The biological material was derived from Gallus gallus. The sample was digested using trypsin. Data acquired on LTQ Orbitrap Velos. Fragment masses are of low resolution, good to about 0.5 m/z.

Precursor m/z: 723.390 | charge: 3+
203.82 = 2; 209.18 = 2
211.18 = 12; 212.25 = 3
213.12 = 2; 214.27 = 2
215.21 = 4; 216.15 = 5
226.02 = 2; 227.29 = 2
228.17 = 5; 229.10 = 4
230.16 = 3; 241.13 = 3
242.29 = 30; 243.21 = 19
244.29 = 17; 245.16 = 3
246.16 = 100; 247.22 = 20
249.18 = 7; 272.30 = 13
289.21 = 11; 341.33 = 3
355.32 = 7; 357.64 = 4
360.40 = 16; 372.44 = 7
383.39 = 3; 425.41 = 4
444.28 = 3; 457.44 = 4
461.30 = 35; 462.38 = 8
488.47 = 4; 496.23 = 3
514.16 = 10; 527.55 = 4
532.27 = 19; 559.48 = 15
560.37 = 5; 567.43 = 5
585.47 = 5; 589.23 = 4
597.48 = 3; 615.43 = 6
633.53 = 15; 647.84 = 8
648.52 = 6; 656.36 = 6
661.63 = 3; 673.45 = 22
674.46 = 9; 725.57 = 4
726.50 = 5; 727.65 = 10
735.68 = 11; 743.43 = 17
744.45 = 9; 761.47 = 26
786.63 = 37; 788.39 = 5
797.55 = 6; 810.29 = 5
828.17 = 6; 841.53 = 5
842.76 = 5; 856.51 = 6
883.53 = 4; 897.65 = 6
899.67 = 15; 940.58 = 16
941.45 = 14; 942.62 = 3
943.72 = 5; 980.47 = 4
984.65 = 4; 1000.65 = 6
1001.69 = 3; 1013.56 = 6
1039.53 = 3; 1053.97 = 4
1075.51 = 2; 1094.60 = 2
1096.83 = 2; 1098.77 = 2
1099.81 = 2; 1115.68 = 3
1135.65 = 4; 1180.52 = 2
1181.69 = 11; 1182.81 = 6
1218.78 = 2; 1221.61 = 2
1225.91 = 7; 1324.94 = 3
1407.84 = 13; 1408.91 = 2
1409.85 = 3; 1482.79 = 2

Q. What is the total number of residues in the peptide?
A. It contains 20 residues.

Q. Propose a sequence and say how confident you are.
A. IPVASEDEVLQLLQTATANR
P(correct): 0.99

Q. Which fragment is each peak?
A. [(211.18, "b2"), (289.21, "y2"), (360.40, "y3"), (444.28, "y4-NH3"), (461.30, "y4"), (462.38, "y4 iso1"), (532.27, "y5"), (597.48, "b6"), (633.53, "y6"), (743.43, "y7-H2O"), (761.47, "y7"), (786.63, "y14++"), (841.53, "b8"), (856.51, "y8-H2O"), (940.58, "b9 or b18++"), (1115.68, "y10"), (1181.69, "b11"), (1182.81, "b11 iso1"), (1407.84, "b13"), (1408.91, "b13 iso1")]